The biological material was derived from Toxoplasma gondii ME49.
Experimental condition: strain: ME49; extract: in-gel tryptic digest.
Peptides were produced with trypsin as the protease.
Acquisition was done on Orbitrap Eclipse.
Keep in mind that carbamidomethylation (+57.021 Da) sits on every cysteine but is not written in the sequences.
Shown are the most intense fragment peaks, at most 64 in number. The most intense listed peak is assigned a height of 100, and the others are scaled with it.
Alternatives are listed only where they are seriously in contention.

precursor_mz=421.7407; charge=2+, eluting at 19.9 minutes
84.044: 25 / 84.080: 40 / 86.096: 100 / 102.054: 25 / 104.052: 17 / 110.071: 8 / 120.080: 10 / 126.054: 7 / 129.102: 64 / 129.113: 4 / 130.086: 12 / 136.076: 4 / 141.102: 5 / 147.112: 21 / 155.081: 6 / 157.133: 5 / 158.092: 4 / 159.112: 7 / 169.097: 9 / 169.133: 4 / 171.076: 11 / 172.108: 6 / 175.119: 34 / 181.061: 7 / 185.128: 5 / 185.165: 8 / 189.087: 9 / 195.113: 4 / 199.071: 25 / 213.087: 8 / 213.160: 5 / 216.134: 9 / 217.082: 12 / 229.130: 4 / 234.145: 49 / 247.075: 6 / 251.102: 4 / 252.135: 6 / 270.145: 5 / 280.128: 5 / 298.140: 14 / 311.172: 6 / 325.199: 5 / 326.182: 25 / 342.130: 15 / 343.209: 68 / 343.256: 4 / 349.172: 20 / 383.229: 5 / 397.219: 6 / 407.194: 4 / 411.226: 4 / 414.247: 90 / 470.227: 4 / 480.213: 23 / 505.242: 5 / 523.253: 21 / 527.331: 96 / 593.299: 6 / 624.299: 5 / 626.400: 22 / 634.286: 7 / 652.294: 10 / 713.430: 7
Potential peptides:
  ESVLAPAR (99%)
Modified residues: none; Calculated monoisotopic mass: 841.4658 Da; Share of listed intensity explained: 58%; Backbone bonds with an ion: 6 of 7; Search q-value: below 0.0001; From protein: MIF4G domain-containing protein (TGME49_254940, S8GIF7); Residues: 2705-2712; Species: Toxoplasma gondii
Identified fragments: imm. L/I 86.096; y5 527.331; y4 414.247; y3 343.209; y1 175.119; a1 102.054; y3-NH3 326.182; imm. E-H2O 84.044; b2-H2O 199.071; y6 626.400; b3-H2O 298.140; b2 217.082; internal AP 169.097; a2 189.087; internal VL-CO 185.165; y7 713.430; y4-NH3 397.219; internal VL 213.160; internal AP-CO 141.102; internal LA-CO 157.133; internal LA 185.128; y3-H2O 325.199; imm. R 129.113; y2-NH3 229.130; b4-H2O 411.226; y1-NH3 158.092